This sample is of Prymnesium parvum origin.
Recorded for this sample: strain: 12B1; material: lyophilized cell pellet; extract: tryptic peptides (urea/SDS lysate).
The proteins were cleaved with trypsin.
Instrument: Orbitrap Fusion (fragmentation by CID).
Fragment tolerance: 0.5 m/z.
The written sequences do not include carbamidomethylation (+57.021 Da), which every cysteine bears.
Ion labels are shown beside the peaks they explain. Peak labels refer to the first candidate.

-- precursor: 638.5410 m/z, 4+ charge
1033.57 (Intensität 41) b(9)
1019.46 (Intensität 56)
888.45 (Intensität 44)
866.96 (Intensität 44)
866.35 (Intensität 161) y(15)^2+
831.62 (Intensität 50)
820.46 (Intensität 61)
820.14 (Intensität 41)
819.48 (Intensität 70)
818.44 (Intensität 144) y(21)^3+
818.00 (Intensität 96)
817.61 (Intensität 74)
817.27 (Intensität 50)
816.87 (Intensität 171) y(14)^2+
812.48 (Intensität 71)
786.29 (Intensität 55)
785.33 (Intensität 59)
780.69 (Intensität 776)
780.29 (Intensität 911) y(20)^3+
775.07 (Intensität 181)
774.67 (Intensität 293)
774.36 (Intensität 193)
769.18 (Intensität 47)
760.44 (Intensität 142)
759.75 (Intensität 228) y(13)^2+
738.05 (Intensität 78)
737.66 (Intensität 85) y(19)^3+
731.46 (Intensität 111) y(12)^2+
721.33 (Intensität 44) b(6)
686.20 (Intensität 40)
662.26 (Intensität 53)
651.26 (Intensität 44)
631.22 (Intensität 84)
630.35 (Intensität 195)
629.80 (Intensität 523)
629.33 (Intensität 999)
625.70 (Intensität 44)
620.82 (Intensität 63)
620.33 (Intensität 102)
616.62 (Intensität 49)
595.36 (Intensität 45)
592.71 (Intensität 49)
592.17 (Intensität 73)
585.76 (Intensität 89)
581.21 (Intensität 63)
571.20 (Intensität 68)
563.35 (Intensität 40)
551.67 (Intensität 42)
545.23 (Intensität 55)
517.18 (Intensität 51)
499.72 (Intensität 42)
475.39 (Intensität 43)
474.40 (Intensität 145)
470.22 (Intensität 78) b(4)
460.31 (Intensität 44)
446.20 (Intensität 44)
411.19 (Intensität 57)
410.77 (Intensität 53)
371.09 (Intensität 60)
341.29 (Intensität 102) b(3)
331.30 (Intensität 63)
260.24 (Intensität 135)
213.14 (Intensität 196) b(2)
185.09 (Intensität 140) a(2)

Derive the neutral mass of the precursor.
M = (m/z − 1.00728) × 4 = 2550.135 Da.

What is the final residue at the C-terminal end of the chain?
Lysine (K).

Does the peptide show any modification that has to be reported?
Nope.

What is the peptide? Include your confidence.
VLQENHVVNGCCWLNHSGDNAK
Probability correct: 99%

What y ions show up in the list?
y12, y13, y14, y15, y19, y20 and y21.

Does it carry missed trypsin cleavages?
Zero missed sites.

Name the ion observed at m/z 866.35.
The signal at m/z 866.35 corresponds to y(15)^2+, namely the last 15 residues (VNGCCWLNHSGDNAK), charge 2+.